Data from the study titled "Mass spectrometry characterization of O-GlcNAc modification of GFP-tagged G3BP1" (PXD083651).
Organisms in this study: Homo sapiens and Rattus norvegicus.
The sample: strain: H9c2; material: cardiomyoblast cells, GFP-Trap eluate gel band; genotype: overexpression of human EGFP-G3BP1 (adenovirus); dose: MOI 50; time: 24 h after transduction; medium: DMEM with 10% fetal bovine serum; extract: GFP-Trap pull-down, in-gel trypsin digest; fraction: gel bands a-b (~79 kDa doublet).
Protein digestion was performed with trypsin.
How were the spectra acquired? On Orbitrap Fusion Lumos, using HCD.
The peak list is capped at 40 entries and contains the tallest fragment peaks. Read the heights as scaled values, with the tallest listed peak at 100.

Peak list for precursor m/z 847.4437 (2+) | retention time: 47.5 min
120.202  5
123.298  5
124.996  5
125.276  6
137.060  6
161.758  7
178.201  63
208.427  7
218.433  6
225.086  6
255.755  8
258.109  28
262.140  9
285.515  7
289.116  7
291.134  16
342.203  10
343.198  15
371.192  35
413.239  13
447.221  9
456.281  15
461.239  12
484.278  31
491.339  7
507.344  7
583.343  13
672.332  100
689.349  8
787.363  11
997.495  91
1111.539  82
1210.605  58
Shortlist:
1. AADLLVNPLDPQNADK (confidence 99%)
Molecular formula: C73H120N20O26; Error: +2.7 ppm; Backbone bonds with an ion: 9 of 15; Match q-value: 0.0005; Source protein: non-specific serine/threonine protein kinase (Srpk2, A0A8I6GM61); Organism: Rattus norvegicus; Neutral mass: 1692.873 Da; Residues whose order the peaks leave open: A1-D3, P8-L9, P11-Q12, N13-A14, D15-K16
Assigned peaks: 258.109 = b3, 262.140 = y2, 342.203 = internal DLL, 343.198 = a4, 371.192 = b4, 413.239 = internal ADLL, 447.221 = y4, 456.281 = a5, 484.278 = b5, 583.343 = b6, 672.332 = y6, 787.363 = y7, 997.495 = y9, 1111.539 = y10, 1210.605 = y11